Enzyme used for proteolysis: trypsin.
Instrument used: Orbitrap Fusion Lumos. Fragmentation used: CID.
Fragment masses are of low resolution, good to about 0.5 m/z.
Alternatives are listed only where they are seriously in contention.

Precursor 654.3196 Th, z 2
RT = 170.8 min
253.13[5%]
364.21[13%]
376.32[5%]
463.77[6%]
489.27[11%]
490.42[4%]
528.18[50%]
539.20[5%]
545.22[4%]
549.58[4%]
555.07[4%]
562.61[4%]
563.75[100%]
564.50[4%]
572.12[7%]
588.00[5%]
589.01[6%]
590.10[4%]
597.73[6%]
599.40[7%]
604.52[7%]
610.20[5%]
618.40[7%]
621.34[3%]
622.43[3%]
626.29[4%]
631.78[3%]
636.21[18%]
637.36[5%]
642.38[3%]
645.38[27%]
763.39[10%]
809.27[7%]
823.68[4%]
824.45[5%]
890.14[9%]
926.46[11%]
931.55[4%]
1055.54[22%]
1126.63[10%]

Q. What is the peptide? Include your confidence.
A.
1. (tmt)-YGIEAYEAY | confident, 99%

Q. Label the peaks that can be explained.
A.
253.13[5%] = y2
364.21[13%] = y3-H2O
376.32[5%] = none
463.77[6%] = none
489.27[11%] = none
490.42[4%] = none
528.18[50%] = none
539.20[5%] = none
545.22[4%] = y4
549.58[4%] = none
555.07[4%] = none
562.61[4%] = none
563.75[100%] = none
564.50[4%] = none
572.12[7%] = none
588.00[5%] = none
589.01[6%] = none
590.10[4%] = none
597.73[6%] = none
599.40[7%] = none
604.52[7%] = none
610.20[5%] = none
618.40[7%] = none
621.34[3%] = none
622.43[3%] = none
626.29[4%] = none
631.78[3%] = none
636.21[18%] = none
637.36[5%] = none
642.38[3%] = none
645.38[27%] = precursor-H2O++
763.39[10%] = b5
809.27[7%] = none
823.68[4%] = none
824.45[5%] = none
890.14[9%] = none
926.46[11%] = b6
931.55[4%] = none
1055.54[22%] = b7
1126.63[10%] = b8

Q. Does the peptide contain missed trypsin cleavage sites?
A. Missed sites: 0.

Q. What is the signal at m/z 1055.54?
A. m/z 1055.54 is due to b7, that is, the first 7 residues (YGIEAYE), charge 1+.

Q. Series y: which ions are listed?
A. y2 and y4.